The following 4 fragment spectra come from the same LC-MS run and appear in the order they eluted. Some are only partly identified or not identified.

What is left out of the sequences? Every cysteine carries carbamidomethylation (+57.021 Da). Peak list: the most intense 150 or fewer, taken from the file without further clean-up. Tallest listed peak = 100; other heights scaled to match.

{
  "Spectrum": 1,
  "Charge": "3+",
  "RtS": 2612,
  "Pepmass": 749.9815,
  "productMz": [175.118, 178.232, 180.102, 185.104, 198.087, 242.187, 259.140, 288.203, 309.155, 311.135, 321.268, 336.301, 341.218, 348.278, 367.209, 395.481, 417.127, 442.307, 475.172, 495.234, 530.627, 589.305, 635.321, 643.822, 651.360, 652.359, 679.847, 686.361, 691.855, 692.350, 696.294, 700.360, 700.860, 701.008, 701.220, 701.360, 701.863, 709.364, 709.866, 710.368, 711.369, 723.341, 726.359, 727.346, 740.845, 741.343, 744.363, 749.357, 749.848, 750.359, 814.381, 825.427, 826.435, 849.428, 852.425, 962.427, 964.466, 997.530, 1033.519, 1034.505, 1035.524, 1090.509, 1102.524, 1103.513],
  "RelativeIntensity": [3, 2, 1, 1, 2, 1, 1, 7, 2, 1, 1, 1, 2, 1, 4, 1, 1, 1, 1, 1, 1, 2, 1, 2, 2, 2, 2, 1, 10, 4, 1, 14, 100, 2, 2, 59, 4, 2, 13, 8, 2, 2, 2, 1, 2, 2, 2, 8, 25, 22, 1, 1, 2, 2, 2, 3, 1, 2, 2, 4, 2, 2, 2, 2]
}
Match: S[+79.9663]SSDTST[+79.9663]PEELKVHEGDLR at M+1 (prob. 15%); S[+79.9663]SSDTS[+79.9663]TPEELKVHEGDLR at M+1 (prob. 5%); S[+79.9663]SS[+79.9663]DTSTPEELKVHEGDLR at M+1 (prob. 5%); SS[+79.9663]SDTST[+79.9663]PEELKVHEGDLR at M+1 (prob. 5%)
Peak identities (first sequence): y1 (175.118), y2 (288.203), y5 (589.305), y6 (726.359), y7 (825.427), y7 M+1 (826.435)

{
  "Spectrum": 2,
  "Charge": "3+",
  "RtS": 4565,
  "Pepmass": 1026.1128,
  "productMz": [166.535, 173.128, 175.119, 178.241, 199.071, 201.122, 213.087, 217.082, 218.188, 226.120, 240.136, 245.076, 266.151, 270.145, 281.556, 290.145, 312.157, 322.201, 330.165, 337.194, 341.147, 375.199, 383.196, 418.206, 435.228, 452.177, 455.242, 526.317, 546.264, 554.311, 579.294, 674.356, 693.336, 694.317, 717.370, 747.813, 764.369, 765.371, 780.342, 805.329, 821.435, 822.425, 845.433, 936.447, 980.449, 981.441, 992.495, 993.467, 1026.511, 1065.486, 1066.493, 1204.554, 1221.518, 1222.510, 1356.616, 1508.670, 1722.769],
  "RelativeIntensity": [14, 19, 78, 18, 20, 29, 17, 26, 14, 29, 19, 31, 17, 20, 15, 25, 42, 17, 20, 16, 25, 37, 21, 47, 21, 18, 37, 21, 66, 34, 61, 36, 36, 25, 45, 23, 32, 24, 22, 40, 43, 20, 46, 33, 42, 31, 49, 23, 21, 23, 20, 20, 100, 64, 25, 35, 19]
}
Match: ESLAQGPDAATADELSSLGS[+79.9663]DSEANGFAER at M+1 (prob. 85%)
Peak identities: y1 (175.119), y3 (375.199), y5 (579.294), y5^2 (290.145), y6 (693.336), y7 (764.369), y9 (980.449), b2 (217.082), b3 (330.165), b14 (1356.616), y12-H3PO4 (1221.518), y15-H3PO4 (1508.670), b2-H2O (199.071), b3-H2O (312.157), b4-H2O (383.196), b8-H2O (780.342), GPDA internal (341.147), y7 M+1 (765.371)

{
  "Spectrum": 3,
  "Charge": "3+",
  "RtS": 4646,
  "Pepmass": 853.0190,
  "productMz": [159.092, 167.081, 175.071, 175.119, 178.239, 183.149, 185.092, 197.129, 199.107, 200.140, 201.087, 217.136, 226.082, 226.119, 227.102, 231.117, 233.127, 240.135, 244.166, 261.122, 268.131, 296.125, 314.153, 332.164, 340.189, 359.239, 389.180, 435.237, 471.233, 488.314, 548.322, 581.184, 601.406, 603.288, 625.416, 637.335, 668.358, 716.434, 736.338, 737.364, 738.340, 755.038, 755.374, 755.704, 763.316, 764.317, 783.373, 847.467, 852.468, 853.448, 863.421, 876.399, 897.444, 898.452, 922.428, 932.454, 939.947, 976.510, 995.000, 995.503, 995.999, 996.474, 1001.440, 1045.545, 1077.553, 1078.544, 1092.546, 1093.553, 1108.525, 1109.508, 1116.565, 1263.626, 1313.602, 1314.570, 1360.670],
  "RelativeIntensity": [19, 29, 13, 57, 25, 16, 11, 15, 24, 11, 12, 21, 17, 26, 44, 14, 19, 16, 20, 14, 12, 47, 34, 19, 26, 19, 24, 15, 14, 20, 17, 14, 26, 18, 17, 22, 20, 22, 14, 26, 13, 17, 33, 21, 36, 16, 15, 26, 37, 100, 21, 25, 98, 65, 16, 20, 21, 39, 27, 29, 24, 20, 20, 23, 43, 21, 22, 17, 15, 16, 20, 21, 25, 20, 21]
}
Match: S[+79.9663]RQSLNS[+79.9663]PS[+79.9663]PGETEMDLLVTR (prob. 50%); SRQS[+79.9663]LNS[+79.9663]PS[+79.9663]PGETEMDLLVTR (prob. 40%)
Peak identities (first sequence): y1 (175.119), y4 (488.314), y5 (601.406), y6 (716.434), y7 (847.467), y8 (976.510), y9 (1077.553), y11 (1263.626), y12 (1360.670), b6-H3PO4 (668.358)

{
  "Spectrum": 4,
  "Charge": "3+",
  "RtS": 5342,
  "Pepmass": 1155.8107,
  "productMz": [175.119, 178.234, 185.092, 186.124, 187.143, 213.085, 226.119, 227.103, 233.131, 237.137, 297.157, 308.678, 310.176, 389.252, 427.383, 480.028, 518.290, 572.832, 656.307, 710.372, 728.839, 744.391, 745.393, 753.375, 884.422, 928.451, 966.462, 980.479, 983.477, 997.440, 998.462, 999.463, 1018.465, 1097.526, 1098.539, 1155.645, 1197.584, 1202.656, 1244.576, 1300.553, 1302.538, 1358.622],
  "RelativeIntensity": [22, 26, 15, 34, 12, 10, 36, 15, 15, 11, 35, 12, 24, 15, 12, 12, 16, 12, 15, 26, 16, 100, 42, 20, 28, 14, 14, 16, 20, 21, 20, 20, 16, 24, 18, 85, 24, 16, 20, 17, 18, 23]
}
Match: MPLQGELDVNFNPQAAGGETS[+79.9663]DSS[+79.9663]DPEETLR at M+1 (prob. 25%); MPLQGELDVNFNPQAAGGETSDS[+79.9663]S[+79.9663]DPEETLR at M+1 (prob. 20%); MPLQGELDVNFNPQAAGGETS[+79.9663]DS[+79.9663]SDPEETLR at M+1 (prob. 15%); MPLQGELDVNFNPQAAGGET[+79.9663]SDSS[+79.9663]DPEETLR at M+1 (prob. 10%)
Peak identities (first sequence): y1 (175.119), y3 (389.252), y4 (518.290), y6 (744.391), b6 (656.307), b8 (884.422), b9 (983.477), b10 (1097.526), b11 (1244.576), b12 (1358.622), y3-H2O^2 (186.124), y8-H3PO4 (928.451), b9-NH3 (966.462), DP-CO internal (185.092), DP internal (213.085), PQ internal (226.119), PE internal (227.103), PQA internal (297.157), y6 M+1 (745.393), b10 M+1 (1098.539)

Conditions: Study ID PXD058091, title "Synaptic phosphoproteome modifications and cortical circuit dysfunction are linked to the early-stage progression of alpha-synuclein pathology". The specimen is from Mus musculus. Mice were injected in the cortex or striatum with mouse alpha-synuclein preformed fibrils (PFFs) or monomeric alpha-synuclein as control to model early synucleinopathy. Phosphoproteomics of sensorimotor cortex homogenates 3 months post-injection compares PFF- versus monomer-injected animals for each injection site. The sample was digested using trypsin. Spectra from Orbitrap Fusion Lumos, fragmentation method HCD.